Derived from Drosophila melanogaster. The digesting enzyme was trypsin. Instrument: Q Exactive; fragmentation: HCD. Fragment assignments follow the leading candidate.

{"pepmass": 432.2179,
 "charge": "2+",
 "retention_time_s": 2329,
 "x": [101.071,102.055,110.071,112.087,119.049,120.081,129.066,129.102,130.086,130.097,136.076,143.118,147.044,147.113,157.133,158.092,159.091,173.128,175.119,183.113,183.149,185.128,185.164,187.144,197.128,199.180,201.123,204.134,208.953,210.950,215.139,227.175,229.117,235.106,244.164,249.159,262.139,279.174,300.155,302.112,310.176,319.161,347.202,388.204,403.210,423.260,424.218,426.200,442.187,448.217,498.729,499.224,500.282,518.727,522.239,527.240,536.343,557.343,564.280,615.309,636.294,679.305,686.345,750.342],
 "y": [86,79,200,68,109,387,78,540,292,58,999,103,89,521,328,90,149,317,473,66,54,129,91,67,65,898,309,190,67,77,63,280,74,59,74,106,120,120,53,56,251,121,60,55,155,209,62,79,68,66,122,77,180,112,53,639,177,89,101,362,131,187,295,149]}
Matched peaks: 102.055 [immonium E], 112.087 [immonium R-NH3], 157.133 [a2], 158.092 [y1-NH3], 175.119 [y1], 185.128 [b2], 300.155 [b3], 500.282 [y4-CH4SO], 564.280 [y4], 615.309 [y5-CH4SO], 679.305 [y5], 686.345 [y6-CH4SO], 750.342 [y6]
Plausible peptides:
* LADLM[Oxidation]ER: probable
Mods: oxidation on M5
Explained intensity: 21%
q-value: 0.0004
Order not shown by the fragments: L4-E6